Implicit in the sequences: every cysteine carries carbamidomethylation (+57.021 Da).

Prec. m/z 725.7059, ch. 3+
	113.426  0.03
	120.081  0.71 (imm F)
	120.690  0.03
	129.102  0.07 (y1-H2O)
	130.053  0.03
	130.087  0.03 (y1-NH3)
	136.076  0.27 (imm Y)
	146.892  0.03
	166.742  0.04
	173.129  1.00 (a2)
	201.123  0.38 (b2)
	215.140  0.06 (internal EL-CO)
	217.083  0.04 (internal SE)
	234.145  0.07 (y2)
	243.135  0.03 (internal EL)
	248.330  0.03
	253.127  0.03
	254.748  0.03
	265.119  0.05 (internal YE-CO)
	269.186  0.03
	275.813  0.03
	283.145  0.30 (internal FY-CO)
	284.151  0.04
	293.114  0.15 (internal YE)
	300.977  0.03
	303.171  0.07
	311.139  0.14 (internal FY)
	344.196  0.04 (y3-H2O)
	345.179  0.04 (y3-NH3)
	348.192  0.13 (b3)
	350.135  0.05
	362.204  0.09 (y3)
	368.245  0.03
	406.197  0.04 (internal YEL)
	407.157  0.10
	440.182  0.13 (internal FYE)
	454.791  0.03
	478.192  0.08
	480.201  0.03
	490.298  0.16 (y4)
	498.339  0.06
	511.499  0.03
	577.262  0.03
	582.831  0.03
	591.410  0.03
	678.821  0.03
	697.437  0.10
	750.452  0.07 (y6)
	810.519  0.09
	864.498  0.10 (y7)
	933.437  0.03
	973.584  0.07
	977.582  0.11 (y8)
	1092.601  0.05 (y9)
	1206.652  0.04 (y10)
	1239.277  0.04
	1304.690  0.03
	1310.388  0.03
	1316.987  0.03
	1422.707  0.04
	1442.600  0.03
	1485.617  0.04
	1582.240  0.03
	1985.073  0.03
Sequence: SLFYELSENDLNFIKQSK
Assignment confidence: 0.99
Modifications: none; Molecular formula: C99H151N23O32; Theoretical neutral mass: 2174.0895 Da; Precursor mass error: +2.9 ppm; Share of listed intensity explained: 73%; From protein: Elongation factor 2 (EEF2, P13639); Taxon: Homo sapiens; Neutral mass: 2174.096 Da

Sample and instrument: This one is from Homo sapiens. Conditions of this sample: clinical group: histologically normal; time: adult; material: natural killer cells; extract: basic reversed-phase peptide fractionation; method: basic reversed-phase fractionation, LTQ Orbitrap Velos; fraction: 04. Note that fragmentation was by HCD.